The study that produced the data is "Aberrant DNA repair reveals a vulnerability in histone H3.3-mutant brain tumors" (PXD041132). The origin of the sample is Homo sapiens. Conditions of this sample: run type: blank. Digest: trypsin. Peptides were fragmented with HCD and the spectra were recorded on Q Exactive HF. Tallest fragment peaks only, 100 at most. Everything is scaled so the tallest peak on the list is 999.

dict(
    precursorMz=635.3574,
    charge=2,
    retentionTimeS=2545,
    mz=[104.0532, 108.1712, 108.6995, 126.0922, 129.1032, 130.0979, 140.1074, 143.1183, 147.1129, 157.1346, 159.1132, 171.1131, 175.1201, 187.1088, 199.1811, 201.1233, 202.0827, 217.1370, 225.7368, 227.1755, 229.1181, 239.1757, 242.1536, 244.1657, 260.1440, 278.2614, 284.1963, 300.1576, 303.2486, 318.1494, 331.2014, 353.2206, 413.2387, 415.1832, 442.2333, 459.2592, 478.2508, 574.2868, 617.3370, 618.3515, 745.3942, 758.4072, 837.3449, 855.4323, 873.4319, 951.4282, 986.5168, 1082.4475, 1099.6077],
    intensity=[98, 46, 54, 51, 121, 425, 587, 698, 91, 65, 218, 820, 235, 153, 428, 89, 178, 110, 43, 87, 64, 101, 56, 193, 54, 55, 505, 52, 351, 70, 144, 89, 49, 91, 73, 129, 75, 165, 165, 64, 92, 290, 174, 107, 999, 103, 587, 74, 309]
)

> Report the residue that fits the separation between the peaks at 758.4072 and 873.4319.
The interval measures 115.0247 and matches aspartate (D), residue mass 115.0269.

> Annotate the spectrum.
147.1129 [y1+ +K], 244.1657 [y2+ +P], 331.2014 [y3+ +S], 459.2592 [y4+ +Q], 574.2868 [y5+ +D], 758.4072 [y6+ +K(prop)], 873.4319 [y7+ +D], 986.5168 [y8+ +I], 1099.6077 [y9+ +L], 171.1131 [b2+ +AV], 284.1963 [b3+ +L], 129.1032 [y1-H2O+], 442.2333 [y4-NH3+], 855.4323 [y7-H2O+], 143.1183 [a2+], 199.1811 [internal LI-CO], 201.1233 [internal ID-CO], 227.1755 [internal LI], 229.1181 [internal ID], 300.1576 [internal DK(prop)], 413.2387 [internal IDK(prop)], 415.1832 [internal DK(prop)D]

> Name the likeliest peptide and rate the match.
AVLIDK(prop)DQSPK
Probability correct: 90%
Not ruled out: none found

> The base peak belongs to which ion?
You are looking at y7+ at m/z 873.4319, which corresponds to the last 7 residues (DKDQSPK), charge 1+.

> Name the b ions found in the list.
b2 and b3.